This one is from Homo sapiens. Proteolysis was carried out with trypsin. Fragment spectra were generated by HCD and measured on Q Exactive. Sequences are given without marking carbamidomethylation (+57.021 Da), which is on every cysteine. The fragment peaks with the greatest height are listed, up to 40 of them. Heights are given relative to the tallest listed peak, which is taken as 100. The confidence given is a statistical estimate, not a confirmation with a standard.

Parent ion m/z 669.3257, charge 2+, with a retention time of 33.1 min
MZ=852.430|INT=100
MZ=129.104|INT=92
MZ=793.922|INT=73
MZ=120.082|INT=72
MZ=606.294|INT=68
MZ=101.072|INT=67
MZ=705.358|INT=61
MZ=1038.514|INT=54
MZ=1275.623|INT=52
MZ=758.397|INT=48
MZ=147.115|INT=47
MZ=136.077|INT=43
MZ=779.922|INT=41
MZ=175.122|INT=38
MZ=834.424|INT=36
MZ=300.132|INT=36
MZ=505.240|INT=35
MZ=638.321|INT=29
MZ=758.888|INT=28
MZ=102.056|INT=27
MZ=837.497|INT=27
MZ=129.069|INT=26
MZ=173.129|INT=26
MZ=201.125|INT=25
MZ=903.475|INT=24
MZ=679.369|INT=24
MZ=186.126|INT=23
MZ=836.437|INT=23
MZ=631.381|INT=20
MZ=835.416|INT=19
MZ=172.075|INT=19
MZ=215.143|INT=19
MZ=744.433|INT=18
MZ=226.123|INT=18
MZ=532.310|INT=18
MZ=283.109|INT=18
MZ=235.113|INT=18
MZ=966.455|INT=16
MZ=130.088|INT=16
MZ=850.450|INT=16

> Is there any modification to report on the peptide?
None to report.

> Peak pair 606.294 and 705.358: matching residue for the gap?
The interval measures 99.064 and matches valine (V), residue mass 99.068.

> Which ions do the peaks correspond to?
852.430 -> y(8)+, 120.082 -> F immonium, 606.294 -> y(6)+, 101.072 -> Q immonium, 705.358 -> y(7)+, 1038.514 -> y(9)+, 175.122 -> y(1)+, 834.424 -> y(8)-H2O+, 300.132 -> b(3)+, 505.240 -> y(5)+, 835.416 -> y(8)-NH3+, 172.075 -> b(2)+, 283.109 -> b(3)-NH3+

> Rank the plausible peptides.
1. GNQWFVTGSADR, probability 99%

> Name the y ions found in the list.
y1, y5, y6, y7, y8 and y9.

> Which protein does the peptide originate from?
Pleiotropic regulator 1 (PLRG1, O43660), residues 215 to 226.

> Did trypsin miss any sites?
Zero missed sites.

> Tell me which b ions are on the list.
b2 and b3.